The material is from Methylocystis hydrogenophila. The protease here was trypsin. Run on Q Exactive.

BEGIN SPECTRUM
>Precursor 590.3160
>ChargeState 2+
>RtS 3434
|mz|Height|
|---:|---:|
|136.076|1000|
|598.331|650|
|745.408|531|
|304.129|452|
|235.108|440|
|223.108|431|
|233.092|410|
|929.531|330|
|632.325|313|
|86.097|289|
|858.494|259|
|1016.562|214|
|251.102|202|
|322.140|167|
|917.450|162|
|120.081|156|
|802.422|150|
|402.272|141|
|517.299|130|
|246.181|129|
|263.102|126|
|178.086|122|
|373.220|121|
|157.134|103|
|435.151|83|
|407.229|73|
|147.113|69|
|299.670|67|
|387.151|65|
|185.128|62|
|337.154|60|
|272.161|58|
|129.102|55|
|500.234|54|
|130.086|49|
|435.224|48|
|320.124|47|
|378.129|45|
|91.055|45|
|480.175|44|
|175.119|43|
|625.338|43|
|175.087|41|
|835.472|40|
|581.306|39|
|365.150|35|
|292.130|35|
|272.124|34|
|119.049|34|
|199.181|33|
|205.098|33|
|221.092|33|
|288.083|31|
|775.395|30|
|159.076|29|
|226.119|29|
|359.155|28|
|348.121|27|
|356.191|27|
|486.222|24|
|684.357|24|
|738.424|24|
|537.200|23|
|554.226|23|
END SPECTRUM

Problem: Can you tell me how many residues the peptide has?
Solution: 11 residues long.

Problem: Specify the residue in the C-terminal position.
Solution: That is lysine (K).

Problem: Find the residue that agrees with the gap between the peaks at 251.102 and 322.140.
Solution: The interval measures 71.038 and matches alanine (A), residue mass 71.037.

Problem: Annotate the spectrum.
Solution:
  147.113 y1
  246.181 y2
  402.272 y4
  517.299 y5
  632.325 y6
  745.408 y7
  858.494 y8
  929.531 y9
  1016.562 y10
  251.102 b2
  322.140 b3
  435.224 b4
  129.102 y1-18
  130.086 y1-17
  233.092 b2-18
  304.129 b3-18
  223.108 a2
  407.229 a4
  581.306 precursor-18^2
  157.134 internal AL-28
  159.076 internal SA
  185.128 internal AL
  272.124 internal DGV
  272.161 internal SAL
  288.083 internal DDG
  387.151 internal DDGV
  86.097 imm L/I
  136.076 imm Y

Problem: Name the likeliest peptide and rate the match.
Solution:
* YSALIDDGVVK (confidence 99%)

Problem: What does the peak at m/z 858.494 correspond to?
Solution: The m/z 858.494 peak is y8, meaning the last 8 residues (LIDDGVVK), charge 1+.